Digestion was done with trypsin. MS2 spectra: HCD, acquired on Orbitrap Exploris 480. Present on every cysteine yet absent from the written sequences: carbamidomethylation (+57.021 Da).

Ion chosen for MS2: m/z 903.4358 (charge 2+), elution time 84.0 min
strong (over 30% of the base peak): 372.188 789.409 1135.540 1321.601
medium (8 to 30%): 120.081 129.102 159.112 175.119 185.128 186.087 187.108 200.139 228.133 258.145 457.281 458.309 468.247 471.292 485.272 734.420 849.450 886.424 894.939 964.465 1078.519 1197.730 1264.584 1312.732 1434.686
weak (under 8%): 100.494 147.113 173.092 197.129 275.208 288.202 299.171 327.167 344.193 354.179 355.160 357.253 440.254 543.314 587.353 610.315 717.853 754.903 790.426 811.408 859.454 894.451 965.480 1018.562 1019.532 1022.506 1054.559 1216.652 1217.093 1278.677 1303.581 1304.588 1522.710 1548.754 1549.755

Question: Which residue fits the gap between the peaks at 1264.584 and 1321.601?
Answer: Gap of 57.017 observed, consistent with residue mass 57.021 for glycine (G).

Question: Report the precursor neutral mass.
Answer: 1804.857 Da, from (m/z − 1.00728) × 2.

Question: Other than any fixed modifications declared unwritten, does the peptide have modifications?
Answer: No, none.

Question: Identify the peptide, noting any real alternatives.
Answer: {"SVANIGEGNDDFEGLIR": "almost certain"}

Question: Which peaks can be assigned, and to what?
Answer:
1321.601 y12
1135.540 y10
372.188 b4
187.108 b2
186.087 internal AN
159.112 a2
1264.584 y11
175.119 y1
458.309 y4
485.272 b5
1434.686 y13
258.145 b3
200.139 internal NI-CO
849.450 y7
468.247 b5-NH3
734.420 y6
120.081 imm. F
457.281 a5
1078.519 y9
964.465 y8
228.133 internal NI
1304.588 y12-NH3
288.202 y2
299.171 internal ANI
355.160 b4-NH3
1303.581 y12-H2O
354.179 b4-H2O
717.853 y13 2+
587.353 y5
344.193 a4

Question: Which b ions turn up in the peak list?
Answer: b2, b3, b4 and b5.